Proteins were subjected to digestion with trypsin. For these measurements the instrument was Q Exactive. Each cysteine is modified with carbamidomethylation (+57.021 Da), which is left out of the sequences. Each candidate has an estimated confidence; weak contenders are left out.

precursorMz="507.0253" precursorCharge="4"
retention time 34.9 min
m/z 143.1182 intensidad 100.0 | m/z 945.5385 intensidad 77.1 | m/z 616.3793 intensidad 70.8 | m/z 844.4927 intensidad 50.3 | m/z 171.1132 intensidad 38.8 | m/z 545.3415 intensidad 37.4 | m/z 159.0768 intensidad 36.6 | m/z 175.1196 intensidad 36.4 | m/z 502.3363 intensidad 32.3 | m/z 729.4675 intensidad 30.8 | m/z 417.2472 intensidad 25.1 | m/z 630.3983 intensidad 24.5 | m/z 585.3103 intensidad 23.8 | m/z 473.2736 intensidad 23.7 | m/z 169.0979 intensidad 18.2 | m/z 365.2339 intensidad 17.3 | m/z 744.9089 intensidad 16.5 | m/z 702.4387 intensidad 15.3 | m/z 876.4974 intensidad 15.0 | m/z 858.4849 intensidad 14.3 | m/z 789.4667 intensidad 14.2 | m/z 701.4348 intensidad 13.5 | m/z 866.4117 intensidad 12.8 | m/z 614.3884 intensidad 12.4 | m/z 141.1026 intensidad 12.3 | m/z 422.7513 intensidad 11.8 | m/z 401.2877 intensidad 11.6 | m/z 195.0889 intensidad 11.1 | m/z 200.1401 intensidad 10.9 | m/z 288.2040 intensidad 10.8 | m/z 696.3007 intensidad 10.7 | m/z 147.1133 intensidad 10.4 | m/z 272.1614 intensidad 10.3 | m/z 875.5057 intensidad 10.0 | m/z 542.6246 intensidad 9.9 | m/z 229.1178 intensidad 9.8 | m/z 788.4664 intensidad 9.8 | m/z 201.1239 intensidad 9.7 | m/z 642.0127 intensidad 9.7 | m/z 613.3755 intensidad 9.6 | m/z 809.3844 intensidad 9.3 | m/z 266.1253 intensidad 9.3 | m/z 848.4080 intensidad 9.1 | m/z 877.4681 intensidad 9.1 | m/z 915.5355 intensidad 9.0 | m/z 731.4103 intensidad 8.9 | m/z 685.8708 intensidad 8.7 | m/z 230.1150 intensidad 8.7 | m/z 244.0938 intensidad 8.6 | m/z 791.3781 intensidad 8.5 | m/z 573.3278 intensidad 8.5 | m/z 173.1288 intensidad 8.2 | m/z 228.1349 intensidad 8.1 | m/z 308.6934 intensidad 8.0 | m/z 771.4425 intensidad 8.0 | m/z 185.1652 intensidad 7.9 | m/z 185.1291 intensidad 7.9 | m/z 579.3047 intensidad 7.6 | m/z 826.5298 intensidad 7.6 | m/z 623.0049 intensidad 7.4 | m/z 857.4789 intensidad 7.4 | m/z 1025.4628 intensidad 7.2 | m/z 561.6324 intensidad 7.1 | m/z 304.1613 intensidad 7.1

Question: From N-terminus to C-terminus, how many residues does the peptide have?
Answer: 19 residues in total.

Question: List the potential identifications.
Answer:
1. TGLAGHTQNSITDIAKLER | secure, 99%

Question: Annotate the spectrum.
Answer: 175.1196 -> y1; 304.1613 -> y2; 417.2472 -> y3; 545.3415 -> y4; 616.3793 -> y5; 308.6934 -> y5 2+; 729.4675 -> y6; 365.2339 -> y6 2+; 844.4927 -> y7; 422.7513 -> y7 2+; 945.5385 -> y8; 473.2736 -> y8 2+; 573.3278 -> y10 2+; 744.9089 -> y13 2+; 542.6246 -> y14 3+; 561.6324 -> y15 3+; 877.4681 -> y16 2+; 585.3103 -> y16 3+; 623.0049 -> y17 3+; 642.0127 -> y18 3+; 159.0768 -> b2; 272.1614 -> b3; 685.8708 -> y12-NH3 2+; 143.1182 -> internal GL-CO; 171.1132 -> internal GL; 173.1288 -> internal SI-CO; 185.1291 -> internal LA; 195.0889 -> internal GH; 200.1401 -> internal AK; 201.1239 -> internal SI; 229.1178 -> internal DI; 230.1150 -> internal TQ; 266.1253 -> internal AGH

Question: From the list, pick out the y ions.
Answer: y1, y2, y3, y4, y5, y6, y7, y8, y10, y13, y14, y15, y16, y17 and y18.

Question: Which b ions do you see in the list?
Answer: b2 and b3.

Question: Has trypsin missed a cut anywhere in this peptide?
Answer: Yes, 1: after K16.